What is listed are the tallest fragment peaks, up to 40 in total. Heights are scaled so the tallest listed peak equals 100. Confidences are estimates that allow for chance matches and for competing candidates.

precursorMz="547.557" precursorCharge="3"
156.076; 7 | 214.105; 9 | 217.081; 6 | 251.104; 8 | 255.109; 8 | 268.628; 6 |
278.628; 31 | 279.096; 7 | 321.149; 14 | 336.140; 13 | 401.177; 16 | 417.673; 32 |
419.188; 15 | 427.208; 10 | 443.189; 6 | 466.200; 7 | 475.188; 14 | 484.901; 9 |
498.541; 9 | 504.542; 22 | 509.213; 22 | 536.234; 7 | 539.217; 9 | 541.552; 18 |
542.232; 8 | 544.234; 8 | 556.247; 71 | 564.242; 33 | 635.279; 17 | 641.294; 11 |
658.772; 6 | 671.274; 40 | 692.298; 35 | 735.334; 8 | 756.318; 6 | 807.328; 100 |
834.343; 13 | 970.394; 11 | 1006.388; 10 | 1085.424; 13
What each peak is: 419.188: y3 +RDE; 556.247: y4 +H; 278.628: y4(2+); 671.274: y5 +D; 336.140: y5(2+); 834.343: y6 +Y; 417.673: y6(2+); 475.188: y7(2+) +D; 1006.388: y8 +G; 539.217: y9(2+) +A; 509.213: y12(3+) +REY; 401.177: b3 +DRE; 564.242: b4 +Y; 635.279: b5 +A; 692.298: b6 +G; 807.328: b7 +D; 970.394: b8 +Y; 1085.424: b9 +D; 255.109: b2-NH3; 541.552: p-H2O(3+); 251.104: internal DY-CO; 279.096: internal DY
Peptide call: DREYAGDYDHRDE (99%)
PTMs: none
Bond coverage: 9 of 12
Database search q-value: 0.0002
Taxon: Ramazzottius varieornatus

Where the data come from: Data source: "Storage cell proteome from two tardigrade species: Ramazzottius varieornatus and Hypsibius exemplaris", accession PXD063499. The study's record names Ramazzottius varieornatus and Hypsibius exemplaris. Enzymatic digestion was performed using trypsin. Peptides were fragmented with HCD and the spectra were recorded on Orbitrap Exploris 480.